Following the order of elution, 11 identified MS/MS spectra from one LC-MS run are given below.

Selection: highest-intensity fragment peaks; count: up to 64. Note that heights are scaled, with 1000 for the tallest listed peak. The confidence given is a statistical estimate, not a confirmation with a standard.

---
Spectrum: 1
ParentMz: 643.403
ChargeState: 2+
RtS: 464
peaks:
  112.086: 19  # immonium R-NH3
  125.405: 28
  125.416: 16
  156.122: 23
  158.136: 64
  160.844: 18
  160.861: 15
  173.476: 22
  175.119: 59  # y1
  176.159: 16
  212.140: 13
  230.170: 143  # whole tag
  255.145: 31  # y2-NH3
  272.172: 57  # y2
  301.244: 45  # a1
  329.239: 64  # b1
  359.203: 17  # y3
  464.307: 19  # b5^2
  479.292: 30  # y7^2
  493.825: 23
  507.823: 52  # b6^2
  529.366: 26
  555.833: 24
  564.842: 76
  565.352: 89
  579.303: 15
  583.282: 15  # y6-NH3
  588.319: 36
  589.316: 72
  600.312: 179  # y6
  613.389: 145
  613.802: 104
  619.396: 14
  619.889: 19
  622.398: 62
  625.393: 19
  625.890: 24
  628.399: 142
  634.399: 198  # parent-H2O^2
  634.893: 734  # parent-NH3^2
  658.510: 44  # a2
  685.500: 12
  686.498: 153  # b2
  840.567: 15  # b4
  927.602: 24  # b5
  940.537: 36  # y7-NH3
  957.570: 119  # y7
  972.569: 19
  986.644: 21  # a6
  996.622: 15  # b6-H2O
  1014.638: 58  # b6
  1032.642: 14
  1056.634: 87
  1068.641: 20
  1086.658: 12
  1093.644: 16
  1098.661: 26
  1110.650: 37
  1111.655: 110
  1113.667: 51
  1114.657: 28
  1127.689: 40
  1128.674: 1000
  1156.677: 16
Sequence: [+229.1629]-VK[+229.1629]PGSSPR 0.99

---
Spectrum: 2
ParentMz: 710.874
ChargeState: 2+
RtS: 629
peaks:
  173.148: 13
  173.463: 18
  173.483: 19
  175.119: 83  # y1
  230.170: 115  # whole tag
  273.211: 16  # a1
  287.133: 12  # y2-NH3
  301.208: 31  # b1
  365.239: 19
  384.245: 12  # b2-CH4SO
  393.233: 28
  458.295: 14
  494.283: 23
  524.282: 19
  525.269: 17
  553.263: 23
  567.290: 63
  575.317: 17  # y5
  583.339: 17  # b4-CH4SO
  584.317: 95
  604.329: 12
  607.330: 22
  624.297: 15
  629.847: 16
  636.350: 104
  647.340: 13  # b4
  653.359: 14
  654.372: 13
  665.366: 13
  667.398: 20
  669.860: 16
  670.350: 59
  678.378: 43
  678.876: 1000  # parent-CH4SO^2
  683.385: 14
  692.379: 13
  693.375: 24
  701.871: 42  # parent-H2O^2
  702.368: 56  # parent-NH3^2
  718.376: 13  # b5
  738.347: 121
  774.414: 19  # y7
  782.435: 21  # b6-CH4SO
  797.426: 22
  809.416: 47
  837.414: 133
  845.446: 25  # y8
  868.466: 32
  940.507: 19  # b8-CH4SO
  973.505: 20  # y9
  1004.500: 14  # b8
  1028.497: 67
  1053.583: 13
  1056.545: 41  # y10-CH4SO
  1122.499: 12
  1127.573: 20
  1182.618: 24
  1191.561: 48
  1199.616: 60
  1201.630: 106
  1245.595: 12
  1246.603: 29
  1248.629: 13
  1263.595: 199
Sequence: [+229.1629]-AM[+15.9949]QAAQSALER 0.90
Further peaks fit a co-eluting peptide: [+229.1629]-YC[+57.0215]ANVPPGSAR, charge 2, m/z 710.87; its peaks: b2 553.263, y6 584.317, y7 683.385, b4 738.347, y8 797.426, b5 837.414, y9 868.466, y10 1028.497

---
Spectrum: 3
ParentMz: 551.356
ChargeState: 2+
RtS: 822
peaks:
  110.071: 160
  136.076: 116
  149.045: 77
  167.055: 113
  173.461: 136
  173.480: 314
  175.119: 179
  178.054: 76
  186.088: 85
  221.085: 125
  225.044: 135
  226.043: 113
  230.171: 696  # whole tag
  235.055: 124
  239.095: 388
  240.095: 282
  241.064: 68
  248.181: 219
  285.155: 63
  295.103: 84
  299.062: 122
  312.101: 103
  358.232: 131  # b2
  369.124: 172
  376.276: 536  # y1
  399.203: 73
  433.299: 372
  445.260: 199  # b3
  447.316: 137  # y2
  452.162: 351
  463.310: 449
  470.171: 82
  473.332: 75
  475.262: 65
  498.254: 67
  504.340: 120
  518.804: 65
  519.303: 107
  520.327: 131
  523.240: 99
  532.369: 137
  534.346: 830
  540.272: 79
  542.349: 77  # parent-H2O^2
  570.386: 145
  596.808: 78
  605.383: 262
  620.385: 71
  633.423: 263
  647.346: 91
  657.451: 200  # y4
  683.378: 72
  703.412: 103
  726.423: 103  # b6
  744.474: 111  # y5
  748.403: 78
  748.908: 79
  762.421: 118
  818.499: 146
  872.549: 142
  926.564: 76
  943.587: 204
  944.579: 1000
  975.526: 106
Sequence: [+229.1629]-GASPLAK[+229.1629] 0.90

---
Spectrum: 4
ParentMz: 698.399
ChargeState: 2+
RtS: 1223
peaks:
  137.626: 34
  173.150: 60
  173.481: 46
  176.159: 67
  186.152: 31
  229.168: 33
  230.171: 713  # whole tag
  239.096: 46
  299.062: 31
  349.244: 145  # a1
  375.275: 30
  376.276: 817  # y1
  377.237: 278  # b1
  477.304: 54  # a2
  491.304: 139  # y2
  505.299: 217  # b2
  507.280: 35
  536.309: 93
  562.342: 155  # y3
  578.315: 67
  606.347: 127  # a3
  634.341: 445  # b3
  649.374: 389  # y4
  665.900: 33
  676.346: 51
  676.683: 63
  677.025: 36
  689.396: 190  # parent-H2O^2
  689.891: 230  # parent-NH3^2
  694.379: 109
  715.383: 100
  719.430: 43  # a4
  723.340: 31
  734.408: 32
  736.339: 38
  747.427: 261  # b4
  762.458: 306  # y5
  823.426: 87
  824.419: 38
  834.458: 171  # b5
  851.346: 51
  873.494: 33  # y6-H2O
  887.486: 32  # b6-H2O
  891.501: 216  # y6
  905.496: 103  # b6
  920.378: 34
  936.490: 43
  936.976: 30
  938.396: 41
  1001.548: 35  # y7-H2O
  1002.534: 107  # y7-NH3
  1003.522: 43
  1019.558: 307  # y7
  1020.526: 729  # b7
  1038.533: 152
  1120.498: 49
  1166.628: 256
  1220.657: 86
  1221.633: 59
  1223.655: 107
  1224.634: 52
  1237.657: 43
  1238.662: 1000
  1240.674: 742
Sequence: [+229.1629]-FQELSADK[+229.1629] 0.99

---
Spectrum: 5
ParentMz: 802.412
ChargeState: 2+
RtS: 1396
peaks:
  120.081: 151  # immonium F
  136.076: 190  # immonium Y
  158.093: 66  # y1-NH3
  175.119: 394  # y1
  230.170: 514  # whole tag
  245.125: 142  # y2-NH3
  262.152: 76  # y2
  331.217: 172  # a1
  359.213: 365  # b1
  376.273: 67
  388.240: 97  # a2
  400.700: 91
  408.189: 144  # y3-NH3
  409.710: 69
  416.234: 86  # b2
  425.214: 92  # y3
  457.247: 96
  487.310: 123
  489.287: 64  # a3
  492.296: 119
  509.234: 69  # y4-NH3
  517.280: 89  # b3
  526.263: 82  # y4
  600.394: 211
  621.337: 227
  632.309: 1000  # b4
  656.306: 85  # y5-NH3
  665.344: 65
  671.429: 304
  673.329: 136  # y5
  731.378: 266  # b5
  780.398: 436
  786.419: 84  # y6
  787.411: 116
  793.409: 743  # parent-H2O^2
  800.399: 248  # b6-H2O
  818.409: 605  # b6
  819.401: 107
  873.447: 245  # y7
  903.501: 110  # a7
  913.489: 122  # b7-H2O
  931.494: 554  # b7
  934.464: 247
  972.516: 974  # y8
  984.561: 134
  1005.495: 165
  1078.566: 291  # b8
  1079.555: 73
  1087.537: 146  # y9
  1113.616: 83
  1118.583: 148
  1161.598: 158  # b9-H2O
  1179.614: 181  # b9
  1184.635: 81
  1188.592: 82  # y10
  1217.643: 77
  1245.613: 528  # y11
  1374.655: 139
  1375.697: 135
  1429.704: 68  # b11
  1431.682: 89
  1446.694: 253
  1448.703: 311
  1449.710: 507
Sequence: [+229.1629]-EGTDVSIFTYSR 0.99

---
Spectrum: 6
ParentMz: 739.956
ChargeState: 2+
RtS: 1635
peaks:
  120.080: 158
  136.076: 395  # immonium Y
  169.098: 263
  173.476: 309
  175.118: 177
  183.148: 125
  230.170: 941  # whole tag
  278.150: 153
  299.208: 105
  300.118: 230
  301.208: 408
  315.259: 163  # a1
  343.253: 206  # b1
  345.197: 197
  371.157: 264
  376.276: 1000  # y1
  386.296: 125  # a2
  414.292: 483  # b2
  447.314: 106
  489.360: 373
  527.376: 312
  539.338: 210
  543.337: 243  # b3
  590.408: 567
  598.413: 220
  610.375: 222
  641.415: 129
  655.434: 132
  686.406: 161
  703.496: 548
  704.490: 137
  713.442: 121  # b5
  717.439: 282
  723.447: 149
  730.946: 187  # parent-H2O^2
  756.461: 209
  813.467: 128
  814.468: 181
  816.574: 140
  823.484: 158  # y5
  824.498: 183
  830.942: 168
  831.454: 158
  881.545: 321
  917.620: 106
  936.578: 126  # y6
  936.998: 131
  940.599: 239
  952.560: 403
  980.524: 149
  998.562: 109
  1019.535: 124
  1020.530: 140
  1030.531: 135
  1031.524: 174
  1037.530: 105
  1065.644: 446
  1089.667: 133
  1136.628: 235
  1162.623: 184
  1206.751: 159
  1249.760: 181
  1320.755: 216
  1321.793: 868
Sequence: [+229.1629]-IAELGLYNK[+229.1629] 0.95
Further peaks fit a co-eluting peptide: [+229.1629]-AIIAGTLAYK[+229.1629], charge 2, m/z 739.97; its peaks: b3 527.376, y2 539.338, b4 598.413, y3 610.375, b5 655.434, b8 940.599

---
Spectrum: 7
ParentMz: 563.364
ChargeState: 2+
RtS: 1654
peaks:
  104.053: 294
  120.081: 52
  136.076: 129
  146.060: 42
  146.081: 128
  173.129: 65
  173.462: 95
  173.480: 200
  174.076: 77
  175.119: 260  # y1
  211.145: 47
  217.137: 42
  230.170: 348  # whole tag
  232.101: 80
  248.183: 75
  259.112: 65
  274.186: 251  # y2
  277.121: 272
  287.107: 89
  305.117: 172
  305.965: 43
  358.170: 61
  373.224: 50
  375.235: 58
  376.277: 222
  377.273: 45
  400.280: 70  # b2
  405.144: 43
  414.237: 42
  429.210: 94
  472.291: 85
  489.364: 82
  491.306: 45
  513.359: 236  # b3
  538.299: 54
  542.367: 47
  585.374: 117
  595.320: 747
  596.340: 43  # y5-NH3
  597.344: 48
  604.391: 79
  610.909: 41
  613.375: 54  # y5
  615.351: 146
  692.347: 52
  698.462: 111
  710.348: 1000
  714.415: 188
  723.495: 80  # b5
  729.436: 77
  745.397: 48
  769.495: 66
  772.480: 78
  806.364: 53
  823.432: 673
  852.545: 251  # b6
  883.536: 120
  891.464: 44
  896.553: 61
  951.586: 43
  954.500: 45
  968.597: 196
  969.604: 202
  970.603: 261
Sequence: [+229.1629]-GLLPLEVR 0.90

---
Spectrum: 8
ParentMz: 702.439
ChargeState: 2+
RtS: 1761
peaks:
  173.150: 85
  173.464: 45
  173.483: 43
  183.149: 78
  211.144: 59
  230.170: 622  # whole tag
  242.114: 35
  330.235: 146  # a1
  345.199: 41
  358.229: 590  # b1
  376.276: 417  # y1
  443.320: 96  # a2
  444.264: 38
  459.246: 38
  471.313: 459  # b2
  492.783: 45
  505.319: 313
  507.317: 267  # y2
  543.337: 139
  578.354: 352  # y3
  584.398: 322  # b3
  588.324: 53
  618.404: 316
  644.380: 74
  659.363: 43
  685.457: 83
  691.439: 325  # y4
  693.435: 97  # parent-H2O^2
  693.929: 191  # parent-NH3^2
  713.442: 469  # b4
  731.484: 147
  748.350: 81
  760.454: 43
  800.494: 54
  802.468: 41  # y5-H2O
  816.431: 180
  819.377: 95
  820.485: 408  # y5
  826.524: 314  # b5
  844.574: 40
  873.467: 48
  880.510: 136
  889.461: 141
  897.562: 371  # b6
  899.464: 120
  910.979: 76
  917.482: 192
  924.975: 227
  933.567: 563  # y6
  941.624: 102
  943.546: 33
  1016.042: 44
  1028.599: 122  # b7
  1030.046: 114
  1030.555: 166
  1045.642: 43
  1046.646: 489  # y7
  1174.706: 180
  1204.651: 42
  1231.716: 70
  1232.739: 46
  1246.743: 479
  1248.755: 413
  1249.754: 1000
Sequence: [+229.1629]-QIIELAMK[+229.1629] 0.99

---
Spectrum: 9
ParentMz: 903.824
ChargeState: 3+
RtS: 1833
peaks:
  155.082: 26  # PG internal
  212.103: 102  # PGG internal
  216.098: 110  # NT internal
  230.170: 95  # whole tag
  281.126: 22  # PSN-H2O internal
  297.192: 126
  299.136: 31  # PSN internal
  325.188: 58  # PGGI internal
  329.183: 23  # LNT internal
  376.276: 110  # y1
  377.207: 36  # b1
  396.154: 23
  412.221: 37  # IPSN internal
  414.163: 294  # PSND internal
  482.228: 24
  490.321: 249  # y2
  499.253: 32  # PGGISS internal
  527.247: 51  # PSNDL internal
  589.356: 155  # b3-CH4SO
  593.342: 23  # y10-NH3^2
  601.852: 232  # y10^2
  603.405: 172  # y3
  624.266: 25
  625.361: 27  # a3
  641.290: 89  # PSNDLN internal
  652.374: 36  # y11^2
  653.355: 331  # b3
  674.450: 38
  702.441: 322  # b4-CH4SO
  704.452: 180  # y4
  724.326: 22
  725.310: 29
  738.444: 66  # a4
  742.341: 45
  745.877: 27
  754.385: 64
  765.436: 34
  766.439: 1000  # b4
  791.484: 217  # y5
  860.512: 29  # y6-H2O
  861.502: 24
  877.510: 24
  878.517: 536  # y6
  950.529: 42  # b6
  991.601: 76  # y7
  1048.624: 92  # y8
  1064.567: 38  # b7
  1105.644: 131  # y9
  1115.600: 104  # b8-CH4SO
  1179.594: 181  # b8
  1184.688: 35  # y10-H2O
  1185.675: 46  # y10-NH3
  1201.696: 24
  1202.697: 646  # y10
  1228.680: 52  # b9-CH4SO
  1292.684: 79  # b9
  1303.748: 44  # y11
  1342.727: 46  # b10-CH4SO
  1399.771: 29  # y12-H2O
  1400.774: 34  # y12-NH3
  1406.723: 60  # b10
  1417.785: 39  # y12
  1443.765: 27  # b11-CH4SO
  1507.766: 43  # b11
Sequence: [+229.1629]-M[+15.9949]LYIPSNDLNTPGGISSTLNK[+229.1629] 0.99

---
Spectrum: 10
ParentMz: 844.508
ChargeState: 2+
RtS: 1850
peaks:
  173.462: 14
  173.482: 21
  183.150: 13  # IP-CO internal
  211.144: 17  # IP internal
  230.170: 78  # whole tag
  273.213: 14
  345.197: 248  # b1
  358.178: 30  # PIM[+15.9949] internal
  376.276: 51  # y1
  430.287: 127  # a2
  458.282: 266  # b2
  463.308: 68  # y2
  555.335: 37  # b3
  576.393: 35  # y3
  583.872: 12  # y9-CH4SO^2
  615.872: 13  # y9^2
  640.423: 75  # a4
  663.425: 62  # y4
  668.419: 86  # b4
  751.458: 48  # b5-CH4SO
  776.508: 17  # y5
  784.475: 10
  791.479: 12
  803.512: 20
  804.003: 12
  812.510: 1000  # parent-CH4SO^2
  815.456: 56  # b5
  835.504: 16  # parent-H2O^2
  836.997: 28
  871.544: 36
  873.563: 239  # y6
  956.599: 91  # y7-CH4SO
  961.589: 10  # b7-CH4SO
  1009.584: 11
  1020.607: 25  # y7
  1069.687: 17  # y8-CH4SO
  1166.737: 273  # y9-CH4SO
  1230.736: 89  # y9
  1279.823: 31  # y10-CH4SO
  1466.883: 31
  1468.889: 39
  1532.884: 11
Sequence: [+229.1629]-DIPIM[+15.9949]PLSLSK[+229.1629] 0.99

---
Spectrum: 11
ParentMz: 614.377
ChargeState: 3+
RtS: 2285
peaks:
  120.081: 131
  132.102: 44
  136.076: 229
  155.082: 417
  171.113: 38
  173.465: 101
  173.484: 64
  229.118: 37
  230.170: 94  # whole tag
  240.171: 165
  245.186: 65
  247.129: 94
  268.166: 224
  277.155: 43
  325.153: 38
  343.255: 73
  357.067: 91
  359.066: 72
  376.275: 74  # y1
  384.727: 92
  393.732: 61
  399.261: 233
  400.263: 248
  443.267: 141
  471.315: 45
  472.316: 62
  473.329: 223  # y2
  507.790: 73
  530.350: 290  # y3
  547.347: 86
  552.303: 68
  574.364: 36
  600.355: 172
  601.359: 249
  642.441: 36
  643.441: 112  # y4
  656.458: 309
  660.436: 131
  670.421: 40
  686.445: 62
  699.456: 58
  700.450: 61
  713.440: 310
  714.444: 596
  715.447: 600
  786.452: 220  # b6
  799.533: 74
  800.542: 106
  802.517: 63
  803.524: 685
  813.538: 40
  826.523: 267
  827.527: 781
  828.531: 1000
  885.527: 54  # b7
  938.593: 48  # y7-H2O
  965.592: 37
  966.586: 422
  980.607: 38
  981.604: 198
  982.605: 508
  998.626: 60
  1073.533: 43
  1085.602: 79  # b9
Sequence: [+229.1629]-AALETAVEALLGPK[+229.1629] 0.90

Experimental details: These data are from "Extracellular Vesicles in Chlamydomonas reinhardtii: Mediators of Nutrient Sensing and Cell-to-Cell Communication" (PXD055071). In terms of species, the sample is from Chlamydomonas reinhardtii. Conditions of this sample: material: extracellular vesicles from culture medium. For digestion, trypsin was used. Spectra from Orbitrap Fusion, fragmentation method HCD.